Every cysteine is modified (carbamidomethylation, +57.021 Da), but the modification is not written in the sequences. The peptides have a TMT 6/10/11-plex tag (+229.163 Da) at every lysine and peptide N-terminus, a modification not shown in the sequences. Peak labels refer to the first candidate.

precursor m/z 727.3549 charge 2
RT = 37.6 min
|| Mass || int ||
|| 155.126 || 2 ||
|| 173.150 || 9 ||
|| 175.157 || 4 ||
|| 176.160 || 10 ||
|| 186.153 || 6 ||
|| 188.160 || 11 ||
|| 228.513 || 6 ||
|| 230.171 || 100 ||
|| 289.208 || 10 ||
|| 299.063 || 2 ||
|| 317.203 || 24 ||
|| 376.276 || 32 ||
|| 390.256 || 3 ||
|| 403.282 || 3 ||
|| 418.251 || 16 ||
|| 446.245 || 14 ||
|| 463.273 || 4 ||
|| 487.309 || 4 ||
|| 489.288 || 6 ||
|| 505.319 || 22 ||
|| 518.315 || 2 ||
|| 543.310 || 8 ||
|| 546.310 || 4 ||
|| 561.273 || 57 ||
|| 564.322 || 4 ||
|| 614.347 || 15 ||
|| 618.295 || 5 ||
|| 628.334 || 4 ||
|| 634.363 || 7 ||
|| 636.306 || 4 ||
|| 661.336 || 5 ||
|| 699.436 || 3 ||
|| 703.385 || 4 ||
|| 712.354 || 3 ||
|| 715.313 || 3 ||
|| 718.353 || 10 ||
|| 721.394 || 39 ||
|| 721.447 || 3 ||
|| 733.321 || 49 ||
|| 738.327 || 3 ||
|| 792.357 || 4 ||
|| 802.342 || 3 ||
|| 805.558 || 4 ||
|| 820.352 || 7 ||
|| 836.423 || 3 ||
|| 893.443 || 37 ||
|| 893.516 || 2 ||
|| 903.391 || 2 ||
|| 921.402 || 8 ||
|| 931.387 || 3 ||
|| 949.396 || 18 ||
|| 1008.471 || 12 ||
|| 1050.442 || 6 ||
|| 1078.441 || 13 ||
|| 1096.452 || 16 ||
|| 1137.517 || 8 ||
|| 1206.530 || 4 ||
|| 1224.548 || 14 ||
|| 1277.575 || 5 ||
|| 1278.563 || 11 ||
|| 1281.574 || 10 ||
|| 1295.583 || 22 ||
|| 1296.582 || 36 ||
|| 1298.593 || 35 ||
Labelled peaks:
376.276 → y1 +K
505.319 → y2 +E
634.363 → y3 +E
721.394 → y4 +S
836.423 → y5 +D
893.443 → y6 +G
1008.471 → y7 +D
1137.517 → y8 +E
317.203 → b1 +S
446.245 → b2 +E
561.273 → b3 +D
618.295 → b4 +G
733.321 → b5 +D
820.352 → b6 +S
949.396 → b7 +E
1078.441 → b8 +E
487.309 → y2-18
703.385 → y4-18
715.313 → b5-18
802.342 → b6-18
931.387 → b7-18
289.208 → a1
418.251 → a2
792.357 → a6
921.402 → a7
1050.442 → a8
718.353 → precursor-18^2+
230.171 → cleaved tag
Best match: SEDGDSEEK
Match confidence: 0.99
PTMs: only the fixed ones
Elemental formula: C53[13C]8H98N12[15N]2O26
Error: -2.3 ppm
Matched intensity: 64%
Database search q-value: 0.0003
Protein: H/ACA ribonucleoprotein complex subunit CBF5 (CBF5, P33322)
Precursor neutral mass: 1452.695 Da
Order not shown by the fragments: none

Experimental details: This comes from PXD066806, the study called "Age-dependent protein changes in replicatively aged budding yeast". The sample analysed here came from Saccharomyces cerevisiae. Nuclei isolated with a kit, bead-beaten in urea buffer, reduced, alkylated, methanol/chloroform precipitated, trypsin digested, C18 desalted, TMT labelled and pooled; nano C18 LC, 2 h gradient, Q Exactive HF-X, HCD MS2. The sample: strain: BY4743 (diploid); material: isolated nuclei. Digest: trypsin.